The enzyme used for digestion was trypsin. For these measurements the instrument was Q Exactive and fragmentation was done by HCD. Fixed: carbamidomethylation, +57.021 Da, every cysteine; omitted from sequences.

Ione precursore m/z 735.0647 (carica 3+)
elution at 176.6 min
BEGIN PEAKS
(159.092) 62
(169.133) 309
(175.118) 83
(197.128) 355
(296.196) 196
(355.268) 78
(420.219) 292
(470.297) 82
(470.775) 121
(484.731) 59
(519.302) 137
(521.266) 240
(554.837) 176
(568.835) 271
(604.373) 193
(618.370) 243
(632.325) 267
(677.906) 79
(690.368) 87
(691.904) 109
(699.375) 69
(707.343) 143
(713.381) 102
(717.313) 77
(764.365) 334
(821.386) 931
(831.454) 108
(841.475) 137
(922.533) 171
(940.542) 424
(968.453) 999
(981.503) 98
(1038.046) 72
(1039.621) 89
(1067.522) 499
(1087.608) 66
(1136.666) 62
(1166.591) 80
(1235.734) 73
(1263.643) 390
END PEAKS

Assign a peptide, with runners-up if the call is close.
KLIDQDKVPVVFGGWTSASR [99%]

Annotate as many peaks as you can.
y_1 (175.118) | y_4 (420.219) | y_5 (521.266) | y_6 (707.343) | y_7 (764.365) | y_8 (821.386) | y_9 (968.453) | y_9 2+ (484.731) | y_10 (1067.522) | y_11 (1166.591) | y_12 (1263.643) | y_12 2+ (632.325) | y_18 2+ (981.503) | y_19 2+ (1038.046) | b_3 (355.268) | b_4 (470.297) | b_6 (713.381) | b_7 (841.475) | b_8 (940.542) | b_8 2+ (470.775) | b_9 2+ (519.302) | b_10 (1136.666) | b_10 2+ (568.835) | b_11 (1235.734) | b_11 2+ (618.370) | b_12 2+ (691.904) | b_3-H2O 2+ (169.133) | b_8-H2O (922.533) | int VP (197.128) | int VPV (296.196) | W immonium (159.092)

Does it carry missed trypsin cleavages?
2 altogether: after K1 and K7.

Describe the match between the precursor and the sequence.
The calculated m/z equals 735.0672; accordingly, the error equals -3.4 ppm.

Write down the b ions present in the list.
b3, b4, b6, b7, b8, b9, b10, b11 and b12.

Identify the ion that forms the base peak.
m/z 968.453 represents y_9, namely the last 9 residues (FGGWTSASR), charge 1+.